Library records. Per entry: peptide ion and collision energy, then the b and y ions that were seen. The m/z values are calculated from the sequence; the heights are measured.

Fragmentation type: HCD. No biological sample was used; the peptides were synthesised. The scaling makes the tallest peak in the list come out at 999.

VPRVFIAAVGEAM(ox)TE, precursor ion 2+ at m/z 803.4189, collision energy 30
```
(148.06, 170) y1
(197.13, 10) b2
(249.11, 519) y2
(353.23, 80) b3
(392.25, 40) b7^2
(396.14, 350) y3
(427.77, 160) b8^2
(452.30, 60) b4
(467.18, 140) y4
(477.30, 130) b9^2
(505.81, 160) b10^2
(570.33, 290) b11^2
(596.22, 20) y5
(599.37, 130) b5
(605.85, 120) b12^2
(653.24, 150) y6
(679.37, 30) b13^2
(712.45, 320) b6
(752.31, 120) y7
(753.88, 30) y14^2
(783.49, 340) b7
(823.35, 40) y8
(854.52, 689) b8
(894.39, 30) y9
(953.59, 999) b9
(1010.61, 250) b10
(1139.66, 649) b11
(1210.69, 509) b12
(1357.73, 210) b13
```

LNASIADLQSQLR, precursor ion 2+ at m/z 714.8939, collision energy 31
```
(175.12, 80) y1
(228.13, 420) b2
(288.20, 40) y2
(299.17, 200) b3
(386.20, 110) b4
(416.26, 40) y3
(499.29, 40) b5
(503.29, 170) y4
(631.35, 190) y5
(685.35, 10) b7
(744.44, 260) y6
(859.46, 370) y7
(930.50, 999) y8
(1043.58, 330) y9
(1130.62, 360) y10
(1201.65, 290) y11
(1315.70, 30) y12
```

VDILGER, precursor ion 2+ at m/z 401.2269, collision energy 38
```
(175.12, 809) y1
(215.10, 380) b2
(304.16, 50) y2
(328.19, 20) b3
(361.18, 739) y3
(474.27, 999) y4
(587.35, 819) y5
(702.38, 709) y6
```

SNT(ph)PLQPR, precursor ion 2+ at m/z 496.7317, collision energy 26
```
(175.12, 40) y1
(202.08, 350) b2
(272.17, 509) y2
(305.69, 180) y5^2
(383.10, 230) b3
(396.19, 20) y6^2
(400.23, 230) y3
(453.22, 30) y7^2
(513.31, 110) y4
(593.23, 30) b5
(610.37, 999) y5
(721.29, 30) b6
(791.38, 60) y6
```

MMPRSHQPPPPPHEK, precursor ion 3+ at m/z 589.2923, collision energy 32
```
(147.11, 180) y1
(263.09, 100) b2
(276.16, 200) y2
(304.16, 90) y5^2
(352.69, 260) y6^2
(370.67, 80) b6^2
(401.22, 549) y7^2
(413.21, 50) y3
(434.70, 849) b7^2
(449.74, 869) y8^2
(483.23, 220) b8^2
(510.27, 160) y4
(516.24, 60) b4
(580.28, 210) b10^2
(607.32, 500) y5
(704.37, 999) y6
(740.33, 629) b6
(752.39, 639) y13^2
(801.43, 639) y7
(868.39, 929) b7
(898.48, 480) y8
```

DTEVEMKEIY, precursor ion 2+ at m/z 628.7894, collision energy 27
```
(182.08, 949) y1
(217.08, 250) b2
(295.17, 130) y2
(346.12, 390) b3
(417.19, 30) b7^2
(445.19, 150) b4
(552.30, 140) y4
(574.24, 130) b5
(683.34, 220) y5
(705.28, 130) b6
(812.39, 360) y6
(833.37, 110) b7
(911.45, 320) y7
(962.41, 999) b8
(1040.50, 160) y8
(1075.50, 470) b9
```

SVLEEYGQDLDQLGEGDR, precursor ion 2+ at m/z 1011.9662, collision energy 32
```
(175.12, 310) y1
(187.11, 639) b2
(290.15, 50) y2
(300.19, 370) b3
(347.17, 460) y3
(429.23, 230) b4
(476.21, 130) y4
(533.23, 759) y5
(558.28, 150) b5
(646.32, 370) y6
(721.34, 50) b6
(733.33, 40) y13^2
(774.37, 609) y7
(778.36, 20) b7
(889.40, 420) y8
(906.42, 20) b8
(1002.49, 410) y9
(1021.45, 20) b9
(1117.51, 460) y10
(1245.57, 170) y11
(1302.59, 999) y12
(1465.66, 509) y13
(1594.70, 230) y14
(1723.74, 100) y15
(1836.82, 30) y16
```

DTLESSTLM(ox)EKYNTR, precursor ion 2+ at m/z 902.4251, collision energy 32
```
(175.12, 285) y1
(217.08, 714) b2
(276.17, 214) y2
(330.17, 714) b3
(390.21, 500) y3
(459.21, 571) b4
(546.24, 285) b5
(553.27, 928) y4
(586.29, 214) y9^2
(629.81, 357) y10^2
(673.32, 999) y11^2
(681.37, 785) y5
(737.85, 500) y12^2
(794.39, 642) y13^2
(810.41, 785) y6
(844.91, 357) y14^2
(957.45, 714) y7
(1070.53, 500) y8
(1171.58, 571) y9
(1258.61, 500) y10
(1345.64, 785) y11
(1474.68, 285) y12
```

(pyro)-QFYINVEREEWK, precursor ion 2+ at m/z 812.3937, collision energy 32
```
(147.11, 390) y1
(333.19, 599) y2
(422.17, 599) b3
(488.25, 80) y7^2
(535.26, 190) b4
(545.27, 160) y8^2
(601.81, 210) y9^2
(649.30, 90) b5
(683.34, 210) y10^2
(747.38, 200) y5
(748.37, 210) b6
(876.42, 420) y6
(877.41, 120) b7
(975.49, 370) y7
(1033.51, 110) b8
(1089.53, 999) y8
(1162.55, 120) b9
(1202.62, 230) y9
(1291.60, 949) b10
(1477.67, 230) b11
```

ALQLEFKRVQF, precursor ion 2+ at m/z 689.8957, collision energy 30
```
(185.13, 391) b2
(313.19, 999) b3
(339.21, 109) y5^2
(426.27, 261) b4
(477.26, 109) y7^2
(493.79, 109) b8^2
(533.81, 239) y8^2
(549.31, 456) y4
(597.84, 456) y9^2
(607.36, 152) b10^2
(654.38, 195) y10^2
(677.41, 282) y5
(824.48, 695) y6
(953.52, 739) y7
(1066.60, 825) y8
(1194.66, 282) y9
```

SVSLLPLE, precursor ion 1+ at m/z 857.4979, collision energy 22
```
(148.06, 120) y1
(358.20, 999) y3
(387.22, 150) b4
(471.28, 150) y4
(500.31, 959) b5
(597.36, 679) b6
(710.44, 779) b7
```

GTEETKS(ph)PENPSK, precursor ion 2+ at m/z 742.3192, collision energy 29
```
(147.11, 80) y1
(159.08, 110) b2
(331.20, 999) y3
(445.24, 380) y4
(518.21, 300) b5
(534.24, 110) y9^2
(646.30, 110) b6
(663.28, 230) y11^2
(671.34, 789) y6
(813.30, 150) b7
(838.33, 320) y7
(966.43, 220) y8
(1039.40, 150) b9
(1067.48, 230) y9
(1153.44, 400) b10
```

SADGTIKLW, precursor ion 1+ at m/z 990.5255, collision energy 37
```
(159.08, 557) b2
(205.10, 173) y1
(274.10, 999) b3
(318.18, 230) y2
(331.12, 173) b4
(432.17, 557) b5
(446.28, 346) y3
(545.26, 77) b6
(786.44, 230) b8
```